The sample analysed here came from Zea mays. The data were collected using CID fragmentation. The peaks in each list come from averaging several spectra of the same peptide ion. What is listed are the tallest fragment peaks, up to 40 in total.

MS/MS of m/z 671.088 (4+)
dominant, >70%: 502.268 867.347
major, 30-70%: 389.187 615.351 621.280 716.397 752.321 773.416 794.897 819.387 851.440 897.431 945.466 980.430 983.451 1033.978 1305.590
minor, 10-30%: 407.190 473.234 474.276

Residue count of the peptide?
25 residues long.

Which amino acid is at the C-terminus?
It is lysine (K).

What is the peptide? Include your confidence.
1. PGPHLITGN(deam)GVGFKPDILDMDVMEK, probability 0.99

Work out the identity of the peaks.
407.19 = y3, 621.28 = y5, 752.32 = y6, 867.35 = y7, 980.43 = y8, 1305.59 = y11, 819.39 = y14++, 897.43 = y16++, 983.45 = y18++, 1033.98 = y19++, 389.19 = b4, 502.27 = b5, 615.35 = b6, 716.40 = b7, 773.42 = b8, 945.47 = b10, 473.23 = b10++, 794.90 = b16++, 851.44 = b17++, 474.28 = a5

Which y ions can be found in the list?
y3, y5, y6, y7, y8, y11, y14, y16, y18 and y19.

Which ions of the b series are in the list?
b4, b5, b6, b7, b8, b10, b16 and b17.

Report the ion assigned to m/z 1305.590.
m/z 1305.590 is due to y11, that is, the last 11 residues (PDILDMDVMEK), charge 1+.